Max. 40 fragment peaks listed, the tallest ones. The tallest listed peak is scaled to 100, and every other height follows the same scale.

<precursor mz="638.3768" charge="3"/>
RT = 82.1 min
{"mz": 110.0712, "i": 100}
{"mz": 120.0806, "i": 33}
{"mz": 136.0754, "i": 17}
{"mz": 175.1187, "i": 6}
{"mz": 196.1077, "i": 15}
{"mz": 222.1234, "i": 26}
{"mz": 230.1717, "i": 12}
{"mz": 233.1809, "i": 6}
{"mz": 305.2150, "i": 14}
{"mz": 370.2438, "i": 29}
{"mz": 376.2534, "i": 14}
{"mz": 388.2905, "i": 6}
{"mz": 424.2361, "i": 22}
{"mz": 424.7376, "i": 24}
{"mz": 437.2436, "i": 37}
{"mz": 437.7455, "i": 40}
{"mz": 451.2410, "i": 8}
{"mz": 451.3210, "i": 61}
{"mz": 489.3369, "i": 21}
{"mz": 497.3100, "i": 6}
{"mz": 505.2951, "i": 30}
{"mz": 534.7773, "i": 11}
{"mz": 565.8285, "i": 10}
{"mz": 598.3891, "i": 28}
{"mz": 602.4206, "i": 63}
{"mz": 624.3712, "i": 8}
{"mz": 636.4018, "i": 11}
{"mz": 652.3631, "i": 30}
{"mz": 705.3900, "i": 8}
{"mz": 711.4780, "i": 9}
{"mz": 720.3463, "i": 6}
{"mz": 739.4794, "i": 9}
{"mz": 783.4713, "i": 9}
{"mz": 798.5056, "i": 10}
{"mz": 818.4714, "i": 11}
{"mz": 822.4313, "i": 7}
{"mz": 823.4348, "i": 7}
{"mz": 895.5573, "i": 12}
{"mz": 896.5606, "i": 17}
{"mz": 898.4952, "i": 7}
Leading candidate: (+304.21)-ALLHYLDFGQK(+304.21)
How sure: almost certain
Mods: a TMTpro tag on the N-terminus and a TMTpro tag on K11; Precursor mass error: +0.9 ppm; Intensity explained: 50%; Bonds covered: 8 of 10; Neutral mass: 1912.109 Da; Order not fixed by the main ion series: Y5-L6, G9-Q10
What each peak is: 110.0712 = imm H; 120.0806 = imm F; 136.0754 = imm Y; 305.2150 = whole tag; 370.2438 = b4(2+); 376.2534 = b1; 451.3210 = y1; 489.3369 = b2; 565.8285 = b7(2+); 602.4206 = b3; 636.4018 = y3; 739.4794 = b4; 783.4713 = y4; 898.4952 = y5

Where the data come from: Sample from Homo sapiens. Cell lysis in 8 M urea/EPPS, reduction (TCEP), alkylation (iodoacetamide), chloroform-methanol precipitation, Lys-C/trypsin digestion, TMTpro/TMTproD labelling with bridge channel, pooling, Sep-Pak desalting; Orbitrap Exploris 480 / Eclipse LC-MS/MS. Digestion enzyme: trypsin. The peptide ions were fragmented by HCD.